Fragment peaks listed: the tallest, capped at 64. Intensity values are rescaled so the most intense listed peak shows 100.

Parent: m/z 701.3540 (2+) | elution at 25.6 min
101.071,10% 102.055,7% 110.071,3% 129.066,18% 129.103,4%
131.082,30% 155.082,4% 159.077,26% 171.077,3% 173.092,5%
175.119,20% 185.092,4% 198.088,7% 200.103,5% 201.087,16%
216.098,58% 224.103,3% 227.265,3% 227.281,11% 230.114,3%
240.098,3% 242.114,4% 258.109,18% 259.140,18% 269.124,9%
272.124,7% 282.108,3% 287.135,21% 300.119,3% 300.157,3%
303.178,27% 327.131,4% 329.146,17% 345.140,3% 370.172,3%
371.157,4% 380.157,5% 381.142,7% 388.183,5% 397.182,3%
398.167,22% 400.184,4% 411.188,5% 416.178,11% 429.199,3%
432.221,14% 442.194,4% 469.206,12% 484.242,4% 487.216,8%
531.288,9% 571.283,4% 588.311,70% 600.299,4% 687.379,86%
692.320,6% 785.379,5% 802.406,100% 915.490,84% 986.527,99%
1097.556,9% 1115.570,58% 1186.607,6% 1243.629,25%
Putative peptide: SAGAEALDVGVEQR
Reliability: firm
Calculated mass: 1400.6896 Da
What each peak is: 101.071: immonium Q, 102.055: immonium E, 129.066: int AG, 131.082: a2, 159.077: b2, 173.092: int AE-CO, 175.119: y1, 198.088: b3-H2O, 200.103: int AGA, 201.087: int AE, 216.098: b3, 230.114: int EQ-CO, 240.098: int EQ-H2O, 258.109: int EQ, 259.140: a4, 269.124: b4-H2O, 272.124: int AEA, 287.135: b4, 300.157: int ALD, 303.178: y2, 329.146: int AGAE, 388.183: a5, 398.167: b5-H2O, 416.178: b5, 429.199: int EALD, 432.221: y3, 469.206: b6-H2O, 487.216: b6, 531.288: y4, 571.283: y5-NH3, 588.311: y5, 600.299: b7, 687.379: y6, 785.379: y7-NH3, 802.406: y7, 915.490: y8, 986.527: y9, 1097.556: y10-H2O, 1115.570: y10, 1186.607: y11, 1243.629: y12

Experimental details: Protease for the digest: trypsin. Dissociation method: HCD.